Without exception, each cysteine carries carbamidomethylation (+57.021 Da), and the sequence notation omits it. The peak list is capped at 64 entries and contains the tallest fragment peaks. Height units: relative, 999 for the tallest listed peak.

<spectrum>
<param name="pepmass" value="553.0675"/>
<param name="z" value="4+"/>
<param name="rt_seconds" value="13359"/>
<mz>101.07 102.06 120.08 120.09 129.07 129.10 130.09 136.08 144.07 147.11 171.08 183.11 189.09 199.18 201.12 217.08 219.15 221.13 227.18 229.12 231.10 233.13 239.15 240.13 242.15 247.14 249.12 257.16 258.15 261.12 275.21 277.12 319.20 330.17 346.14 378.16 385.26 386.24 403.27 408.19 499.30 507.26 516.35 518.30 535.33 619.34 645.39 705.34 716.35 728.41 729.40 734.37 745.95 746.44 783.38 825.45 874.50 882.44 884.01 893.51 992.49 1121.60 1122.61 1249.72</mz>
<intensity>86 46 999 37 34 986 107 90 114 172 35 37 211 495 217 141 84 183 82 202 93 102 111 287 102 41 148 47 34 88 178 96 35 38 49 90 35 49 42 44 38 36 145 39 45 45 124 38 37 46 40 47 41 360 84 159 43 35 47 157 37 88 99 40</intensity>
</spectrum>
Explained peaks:
120.08 → imm F
129.10 → y1-H2O
199.18 → a2
746.44 → y6
275.21 → y2
147.11 → y1
893.51 → y7
516.35 → y4
645.39 → y5
130.09 → y1-NH3
378.16 → internal TFE
101.07 → imm Q
227.18 → b2
386.24 → y3-NH3
884.01 → y14^2+
102.06 → imm E
403.27 → y3
745.95 → y12^2+
1249.72 → y10
518.30 → internal FEKL
330.17 → internal LDT
385.26 → y3-H2O
Likeliest peptide: ILDTFEKLKDLFTELQKK [secure, 99%]
PTMs: none; Calculated monoisotopic mass: 2208.2406 Da; Matched intensity: 55%; Backbone bonds with an ion: 11 of 17; From protein: Integrin alpha-L (ITGAL, P20701); Protein positions: 313-330; Organism: Homo sapiens; Stretches of unproven order: D3-T4, F5-E6, K7-L8, K9-L11

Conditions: The specimen is from Homo sapiens. Experimental condition: material: peripheral blood mononuclear cells; treatment: untreated control; extract: cytoplasmic proteins; method: LC-MS/MS, Q Exactive. Protease: trypsin. MS/MS fragmentation: HCD.